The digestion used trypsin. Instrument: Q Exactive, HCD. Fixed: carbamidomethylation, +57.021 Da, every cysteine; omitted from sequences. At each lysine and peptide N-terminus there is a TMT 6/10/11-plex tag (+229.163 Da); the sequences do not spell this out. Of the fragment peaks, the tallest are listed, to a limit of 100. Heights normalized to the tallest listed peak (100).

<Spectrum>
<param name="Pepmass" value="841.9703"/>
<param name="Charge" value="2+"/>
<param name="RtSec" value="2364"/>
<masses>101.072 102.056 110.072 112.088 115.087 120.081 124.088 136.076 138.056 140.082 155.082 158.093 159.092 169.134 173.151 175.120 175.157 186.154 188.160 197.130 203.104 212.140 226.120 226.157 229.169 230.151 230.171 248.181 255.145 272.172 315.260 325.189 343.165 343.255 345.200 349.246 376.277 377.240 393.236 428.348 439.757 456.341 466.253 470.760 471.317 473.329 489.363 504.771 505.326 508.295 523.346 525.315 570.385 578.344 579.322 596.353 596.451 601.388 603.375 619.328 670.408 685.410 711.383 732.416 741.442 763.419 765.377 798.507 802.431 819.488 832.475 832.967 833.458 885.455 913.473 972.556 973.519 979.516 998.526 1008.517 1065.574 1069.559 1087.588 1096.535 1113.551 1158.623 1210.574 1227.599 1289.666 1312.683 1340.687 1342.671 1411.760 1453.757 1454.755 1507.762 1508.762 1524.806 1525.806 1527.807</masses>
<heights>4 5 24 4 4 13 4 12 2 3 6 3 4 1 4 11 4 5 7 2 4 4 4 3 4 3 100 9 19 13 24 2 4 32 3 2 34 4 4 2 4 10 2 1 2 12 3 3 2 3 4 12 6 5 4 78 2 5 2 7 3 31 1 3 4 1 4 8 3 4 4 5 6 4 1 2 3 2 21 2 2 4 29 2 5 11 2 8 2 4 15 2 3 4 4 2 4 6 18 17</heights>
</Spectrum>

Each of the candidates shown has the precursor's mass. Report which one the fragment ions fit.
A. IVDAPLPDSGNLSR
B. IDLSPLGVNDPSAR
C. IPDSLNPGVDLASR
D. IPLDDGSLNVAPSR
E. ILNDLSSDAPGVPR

E
b and y ions that find a matching peak: 3 for A, 3 for B, 3 for C, 3 for D and 20 for E.

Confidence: confident
Fragment assignments: imm R-NH3 = 112.088, internal PG = 155.082, y1-NH3 = 158.093, internal VP-CO = 169.134, y1 = 175.120, internal VP = 197.130, internal APG = 226.120, tag ion = 230.171, y2-NH3 = 255.145, y2 = 272.172, a1 = 315.260, internal APGV = 325.189, internal LND = 343.165, b1 = 343.255, a2 = 428.348, b2 = 456.341, y5-NH3 = 508.295, y5 = 525.315, b3 = 570.385, y6-NH3 = 579.322, y6 = 596.353, b4 = 685.410, y7 = 711.383, b5 = 798.507, parent-H2O++ = 832.967, parent-NH3++ = 833.458, y9 = 885.455, b7 = 972.556, y10 = 998.526, b8-H2O = 1069.559, b8 = 1087.588, y11-NH3 = 1096.535, y11 = 1113.551, b9 = 1158.623, y12-NH3 = 1210.574, y12 = 1227.599, b11 = 1312.683, y13 = 1340.687, b12 = 1411.760